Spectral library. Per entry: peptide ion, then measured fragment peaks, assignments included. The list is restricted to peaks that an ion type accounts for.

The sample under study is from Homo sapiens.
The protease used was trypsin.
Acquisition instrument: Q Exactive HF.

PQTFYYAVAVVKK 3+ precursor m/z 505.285
120.081/25 = imm. F
129.102/55 = y1-H2O
130.086/15 = y1-NH3
136.076/100 = imm. Y
143.118/11 = internal AV-CO
147.113/21 = y1
171.113/13 = internal AV
226.119/17 = b2
228.170/16 = internal VK
270.182/9 = internal VAV
275.208/20 = y2
327.165/14 = b3
341.217/5 = internal AVAV
374.276/16 = y3
473.344/12 = y4
474.233/14 = b4
544.382/45 = y5
609.307/10 = a5
619.291/11 = b5-H2O
637.293/23 = b5
643.450/23 = y6
714.489/19 = y7
871.400/12 = b7
Confidence in the match: high